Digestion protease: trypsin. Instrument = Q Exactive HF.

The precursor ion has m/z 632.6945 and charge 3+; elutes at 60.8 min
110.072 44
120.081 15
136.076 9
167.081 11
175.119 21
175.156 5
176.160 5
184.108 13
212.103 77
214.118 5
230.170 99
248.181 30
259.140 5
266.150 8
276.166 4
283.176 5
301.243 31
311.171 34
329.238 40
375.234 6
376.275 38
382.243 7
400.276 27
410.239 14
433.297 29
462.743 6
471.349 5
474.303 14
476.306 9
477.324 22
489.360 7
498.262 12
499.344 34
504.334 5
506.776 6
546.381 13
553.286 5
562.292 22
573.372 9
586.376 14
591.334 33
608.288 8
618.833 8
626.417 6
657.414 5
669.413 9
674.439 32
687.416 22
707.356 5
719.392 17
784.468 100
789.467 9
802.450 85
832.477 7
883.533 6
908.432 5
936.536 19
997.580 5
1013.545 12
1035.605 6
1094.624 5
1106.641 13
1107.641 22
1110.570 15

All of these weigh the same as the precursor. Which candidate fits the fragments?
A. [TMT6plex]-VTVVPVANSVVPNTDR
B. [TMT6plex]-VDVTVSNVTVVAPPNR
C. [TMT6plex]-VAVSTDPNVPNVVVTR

C, peptide [TMT6plex]-VAVSTDPNVPNVVVTR.

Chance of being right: 99%
Matched peaks:
y1	175.119
tag ion	230.170
y2-NH3	259.140
y2	276.166
a1	301.243
internal-PNV	311.171
b1	329.238
y3	375.234
b2	400.276
internal-VPNV	410.239
a3	471.349
y4	474.303
b3	499.344
y5	573.372
b4	586.376
b5-H2O	669.413
y7	784.468
b6	802.450
y8	883.533
y9	997.580
b8	1013.545
y10	1094.624
Likely co-fragmented peptide: [TMT6plex]-VFDQIGK[TMT6plex], 2+, precursor 632.88. Ions: y1 376.275, y2 433.297, b2 476.306, y3 546.381, b3 591.334, y4 674.439, b4 719.392, y5 789.467, b5 832.477, y6 936.536